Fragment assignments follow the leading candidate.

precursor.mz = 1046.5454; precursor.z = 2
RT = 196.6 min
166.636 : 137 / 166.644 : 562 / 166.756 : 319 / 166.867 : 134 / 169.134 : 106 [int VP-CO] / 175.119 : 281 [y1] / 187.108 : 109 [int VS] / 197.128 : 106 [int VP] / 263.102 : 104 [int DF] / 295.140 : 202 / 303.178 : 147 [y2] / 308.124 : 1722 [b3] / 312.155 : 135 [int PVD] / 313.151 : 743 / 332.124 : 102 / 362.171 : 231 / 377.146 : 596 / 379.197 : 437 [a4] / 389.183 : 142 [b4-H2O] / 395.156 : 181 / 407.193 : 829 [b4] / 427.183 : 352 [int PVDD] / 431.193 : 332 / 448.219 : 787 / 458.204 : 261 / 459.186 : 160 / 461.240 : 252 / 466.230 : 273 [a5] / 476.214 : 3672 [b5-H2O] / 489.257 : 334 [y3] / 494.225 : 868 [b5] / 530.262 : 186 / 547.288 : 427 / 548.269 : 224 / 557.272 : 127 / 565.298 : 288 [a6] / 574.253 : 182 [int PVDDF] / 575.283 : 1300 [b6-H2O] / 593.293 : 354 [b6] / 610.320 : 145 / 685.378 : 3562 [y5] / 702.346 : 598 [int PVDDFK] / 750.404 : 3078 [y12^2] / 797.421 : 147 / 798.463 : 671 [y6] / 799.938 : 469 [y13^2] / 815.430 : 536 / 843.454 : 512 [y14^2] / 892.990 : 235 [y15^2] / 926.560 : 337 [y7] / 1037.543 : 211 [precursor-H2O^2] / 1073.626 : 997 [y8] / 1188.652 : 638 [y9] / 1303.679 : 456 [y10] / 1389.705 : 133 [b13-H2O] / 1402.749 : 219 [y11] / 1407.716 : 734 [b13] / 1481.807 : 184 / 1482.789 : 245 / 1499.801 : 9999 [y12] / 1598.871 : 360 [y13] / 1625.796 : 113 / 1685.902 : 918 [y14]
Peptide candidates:
1. SGYVSVPVDDFKIPVWQR (99%)
Elemental formula: C98H146N24O27
Theoretical neutral mass: 2091.0789 Da
Precursor mass error: -1.3 ppm
Intensity explained: 83%
Bonds covered: 14 of 17
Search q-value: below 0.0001
Species: Drosophila melanogaster
Measured neutral mass: 2091.076 Da
Order not shown by the fragments: S1-Y3, P14-V15

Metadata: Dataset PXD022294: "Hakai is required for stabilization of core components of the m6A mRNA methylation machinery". The sample material stems from Drosophila melanogaster. Proteolysis was carried out with trypsin. Which instrument and fragmentation? Q Exactive Plus and HCD.